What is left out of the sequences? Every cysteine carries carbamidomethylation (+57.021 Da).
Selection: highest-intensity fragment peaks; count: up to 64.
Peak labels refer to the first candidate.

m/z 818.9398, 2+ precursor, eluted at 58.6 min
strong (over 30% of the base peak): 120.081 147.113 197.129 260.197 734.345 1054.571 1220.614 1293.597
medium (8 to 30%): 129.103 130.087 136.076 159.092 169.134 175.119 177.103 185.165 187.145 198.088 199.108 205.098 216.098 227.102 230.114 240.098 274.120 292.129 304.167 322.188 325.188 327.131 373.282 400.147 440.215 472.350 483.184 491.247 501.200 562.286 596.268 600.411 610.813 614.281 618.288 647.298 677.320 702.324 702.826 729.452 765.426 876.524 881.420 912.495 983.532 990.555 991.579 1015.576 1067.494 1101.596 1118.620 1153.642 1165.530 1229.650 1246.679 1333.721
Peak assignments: 120.081 imm. F; 260.197 y2; 147.113 y1; 990.555 y8; 373.282 y3; 1118.620 y9; 129.103 a2; 729.452 y6; 1333.721 y11; 876.524 y7; 130.087 y1-NH3; 472.350 y4; 600.411 y5; 1101.596 y9-NH3; 274.120 int. GFS-H2O; 1246.679 y10; 292.129 int. GFS; 304.167 b3; 1165.530 b10; 1229.650 y10-NH3
Interpretation: VGFSQQNFEQVILK
ID confidence: 0.99
Not ruled out: none close
Modified residues: none
Monoisotopic mass: 1635.8621 Da
Matched intensity: 37%
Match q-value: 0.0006
Precursor neutral mass: 1635.865 Da
Peptide ends: one end was not made by the enzyme
Stretches of unproven order: V1-F3

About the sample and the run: The runs appear to be proteomic (1 µg total) injections of what may be sand samples, possibly extracted with acetic acid. They fall into two groups (e1 and e2) with three runs each. Digestion protease: trypsin. The experiment used HCD for fragmentation.